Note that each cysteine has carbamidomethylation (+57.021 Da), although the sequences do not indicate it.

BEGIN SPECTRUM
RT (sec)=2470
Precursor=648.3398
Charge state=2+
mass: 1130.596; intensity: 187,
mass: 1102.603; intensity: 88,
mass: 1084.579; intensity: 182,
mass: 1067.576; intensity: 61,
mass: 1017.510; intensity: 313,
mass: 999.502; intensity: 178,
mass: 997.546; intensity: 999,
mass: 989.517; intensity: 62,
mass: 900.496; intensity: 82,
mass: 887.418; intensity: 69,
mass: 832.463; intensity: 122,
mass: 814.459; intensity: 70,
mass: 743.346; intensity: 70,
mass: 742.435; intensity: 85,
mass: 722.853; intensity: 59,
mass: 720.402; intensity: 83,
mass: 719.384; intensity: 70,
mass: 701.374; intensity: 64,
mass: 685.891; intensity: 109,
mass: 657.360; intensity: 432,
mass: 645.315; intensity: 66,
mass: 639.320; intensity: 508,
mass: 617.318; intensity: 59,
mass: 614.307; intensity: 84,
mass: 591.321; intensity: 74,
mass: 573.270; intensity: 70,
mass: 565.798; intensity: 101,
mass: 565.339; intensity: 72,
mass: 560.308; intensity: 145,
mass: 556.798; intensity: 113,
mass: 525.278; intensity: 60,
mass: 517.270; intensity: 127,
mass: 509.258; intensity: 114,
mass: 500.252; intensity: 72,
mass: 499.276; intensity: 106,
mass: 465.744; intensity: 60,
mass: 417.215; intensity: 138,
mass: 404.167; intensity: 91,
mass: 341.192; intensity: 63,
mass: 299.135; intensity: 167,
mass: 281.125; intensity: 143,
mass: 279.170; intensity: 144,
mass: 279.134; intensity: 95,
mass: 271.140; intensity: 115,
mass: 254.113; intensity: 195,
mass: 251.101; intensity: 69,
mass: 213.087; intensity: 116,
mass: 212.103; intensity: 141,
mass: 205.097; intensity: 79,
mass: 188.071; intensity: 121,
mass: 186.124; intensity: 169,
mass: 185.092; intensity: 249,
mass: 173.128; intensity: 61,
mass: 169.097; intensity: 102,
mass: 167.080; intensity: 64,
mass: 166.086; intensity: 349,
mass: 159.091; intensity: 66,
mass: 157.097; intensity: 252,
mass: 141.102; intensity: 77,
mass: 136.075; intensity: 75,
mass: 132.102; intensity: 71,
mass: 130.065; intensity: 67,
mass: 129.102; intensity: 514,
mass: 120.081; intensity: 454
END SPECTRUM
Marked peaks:
- y1, 166.09
- y2, 279.17
- y5, 560.31
- y6, 657.36
- y8, 900.50
- y9, 997.55
- y9^2+, 499.28
- y10, 1084.58
- y11^2+, 591.32
- b3, 212.10
- b4, 299.14
- b7, 639.32
- b9^2+, 417.22
- b10^2+, 465.74
- b11, 1017.51
- b11^2+, 509.26
- b12, 1130.60
- b12^2+, 565.80
- b4-H2O, 281.13
- b11-H2O, 999.50
- b11-H2O^2+, 500.25
- b12-H2O^2+, 556.80
- a4, 271.14
- a11, 989.52
- a12, 1102.60
- internal PS-CO, 157.10
- internal PS-H2O, 167.08
- internal PS, 185.09
- internal PSR, 341.19
- internal PSPSR, 525.28
- Imm-F, 120.08
Match: GGPSPSRPPPSLF
Confidence: 99%
Alternative assignments: none
Modifications: none
Molecular formula: C59H90N16O17
Calculated monoisotopic mass: 1294.6670 Da
Precursor error: -1.5 ppm
Cleavages seen: 10 of 12
Species: Homo sapiens
Neutral mass: 1294.665 Da
Residues the ladder does not order: S6-R7

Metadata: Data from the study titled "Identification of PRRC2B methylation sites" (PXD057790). Origin (species): Homo sapiens. Anti-HA immunoprecipitation from HEK 293T cells; S-trap digestion with chymotrypsin, reduction and alkylation, Oasis HLB cleanup; nanoAcquity nanoLC on Q Exactive Plus, DDA Top10; Proteome Discoverer search for arginine methylation. Recorded for this sample: strain: HEK 293T; extract: chymotrypsin digest. Digestion was done with chymotrypsin. Precursor fragmentation: HCD.